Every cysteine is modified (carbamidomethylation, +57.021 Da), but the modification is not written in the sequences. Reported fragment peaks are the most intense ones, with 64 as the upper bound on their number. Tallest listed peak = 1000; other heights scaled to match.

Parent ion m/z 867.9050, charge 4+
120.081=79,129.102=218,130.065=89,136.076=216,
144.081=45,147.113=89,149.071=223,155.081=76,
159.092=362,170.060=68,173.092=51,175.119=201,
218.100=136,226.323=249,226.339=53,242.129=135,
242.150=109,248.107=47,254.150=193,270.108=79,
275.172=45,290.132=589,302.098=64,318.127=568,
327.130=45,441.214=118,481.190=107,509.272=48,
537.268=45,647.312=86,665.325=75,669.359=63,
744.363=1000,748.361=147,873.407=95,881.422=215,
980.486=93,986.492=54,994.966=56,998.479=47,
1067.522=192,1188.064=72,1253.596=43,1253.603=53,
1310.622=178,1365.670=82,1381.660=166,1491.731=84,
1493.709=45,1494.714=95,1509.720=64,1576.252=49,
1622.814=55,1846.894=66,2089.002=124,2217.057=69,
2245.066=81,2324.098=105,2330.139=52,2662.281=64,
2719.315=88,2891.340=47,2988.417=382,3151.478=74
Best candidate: WMYPGDGPLQSNDKEQLQAGWSVHPGAQTDR, 0.99
Molecular formula: C151H222N44O49S; Precursor error: -1.3 ppm; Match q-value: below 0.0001; Source protein: Rabphilin-3A (Rph3a, P47709); Position in protein: 9-39; Species: Rattus norvegicus; Residues the ladder does not order: W1-M2, P4-D6, P8-Q10, S11-Q16, G26-D30
Annotation:
136.076,immonium Y
155.081,int(PG)
159.092,immonium W
175.119,y_1
242.150,int(LQ)
270.108,int(PGD)
290.132,a_2
318.127,b_2
327.130,int(PGDG)
441.214,y_8(2+)
481.190,b_3
537.268,int(PGDGPL)
647.312,y_6
744.363,y_7
881.422,y_8
980.486,y_9
1067.522,y_10
1253.603,y_11
1310.622,y_12
1381.660,y_13
1494.714,y_28(2+)
1509.720,y_14
1576.252,y_29(2+)
1622.814,y_15
2324.098,y_21
2662.281,y_24
2719.315,y_25
2988.417,y_28
3151.478,y_29
Probable co-eluting peptide: ATVLQNQLDESQQERNDLMQLK (3+), giving y_1 147.113, b_2 173.092, y_15 1846.894, y_17 2089.002, y_18 2217.057, y_19 2330.139

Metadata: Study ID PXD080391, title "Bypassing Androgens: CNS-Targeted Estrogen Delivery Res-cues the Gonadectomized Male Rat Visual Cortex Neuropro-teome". Sample species: Rattus norvegicus. The sample: strain: Brown Norway; material: visual cortex; treatment: orchiectomy. Protease for the digest: trypsin. The peptides were measured on Orbitrap Exploris 480.